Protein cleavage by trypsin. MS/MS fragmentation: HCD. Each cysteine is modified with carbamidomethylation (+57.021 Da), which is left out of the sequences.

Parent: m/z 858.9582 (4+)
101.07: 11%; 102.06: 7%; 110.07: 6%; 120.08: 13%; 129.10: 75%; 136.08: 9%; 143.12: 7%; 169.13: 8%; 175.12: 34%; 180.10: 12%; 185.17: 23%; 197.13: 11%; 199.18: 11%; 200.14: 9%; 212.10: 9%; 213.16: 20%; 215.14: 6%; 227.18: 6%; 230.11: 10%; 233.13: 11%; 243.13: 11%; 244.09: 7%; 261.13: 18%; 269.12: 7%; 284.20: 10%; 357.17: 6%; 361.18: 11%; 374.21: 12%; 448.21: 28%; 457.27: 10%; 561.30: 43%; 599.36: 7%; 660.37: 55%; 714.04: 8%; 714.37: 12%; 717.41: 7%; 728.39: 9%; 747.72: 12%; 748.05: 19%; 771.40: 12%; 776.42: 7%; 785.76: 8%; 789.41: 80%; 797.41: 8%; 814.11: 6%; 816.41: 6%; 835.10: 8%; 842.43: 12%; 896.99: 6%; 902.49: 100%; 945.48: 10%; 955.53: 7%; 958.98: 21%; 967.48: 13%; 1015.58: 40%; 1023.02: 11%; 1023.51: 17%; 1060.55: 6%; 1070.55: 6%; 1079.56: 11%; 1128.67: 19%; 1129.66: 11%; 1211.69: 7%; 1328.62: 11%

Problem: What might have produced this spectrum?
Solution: {"KAGTQIENIEEDFRDGLKLM(ox)LLLEVISGER": "firm"}

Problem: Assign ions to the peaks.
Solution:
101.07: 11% imm(Q); 102.06: 7% imm(E); 110.07: 6% unassigned; 120.08: 13% b3-H2O^2+; 129.10: 75% unassigned; 136.08: 9% unassigned; 143.12: 7% unassigned; 169.13: 8% unassigned; 175.12: 34% y1; 180.10: 12% unassigned; 185.17: 23% int. VI-CO; 197.13: 11% unassigned; 199.18: 11% int. LL-CO; 200.14: 9% b2; 212.10: 9% int. TQ-H2O; 213.16: 20% int. VI; 215.14: 6% int. IE-CO; 227.18: 6% int. LL; 230.11: 10% int. TQ; 233.13: 11% int. LM(ox)-CO; 243.13: 11% int. IE; 244.09: 7% int. EN; 261.13: 18% int. LM(ox); 269.12: 7% unassigned; 284.20: 10% unassigned; 357.17: 6% int. IEN; 361.18: 11% y3; 374.21: 12% int. LM(ox)L; 448.21: 28% y4; 457.27: 10% unassigned; 561.30: 43% y5; 599.36: 7% b6; 660.37: 55% y6; 714.04: 8% unassigned; 714.37: 12% unassigned; 717.41: 7% unassigned; 728.39: 9% b7; 747.72: 12% unassigned; 748.05: 19% unassigned; 771.40: 12% y7-H2O; 776.42: 7% unassigned; 785.76: 8% unassigned; 789.41: 80% y7; 797.41: 8% unassigned; 814.11: 6% unassigned; 816.41: 6% b14^2+; 835.10: 8% unassigned; 842.43: 12% b8; 896.99: 6% unassigned; 902.49: 100% y8; 945.48: 10% y24^3+; 955.53: 7% b9; 958.98: 21% b17^2+; 967.48: 13% unassigned; 1015.58: 40% y9; 1023.02: 11% b18^2+; 1023.51: 17% b18^2+ M+1; 1060.55: 6% unassigned; 1070.55: 6% b19-H2O^2+; 1079.56: 11% b19^2+; 1128.67: 19% y10; 1129.66: 11% unassigned; 1211.69: 7% y11-CH4SO; 1328.62: 11% b12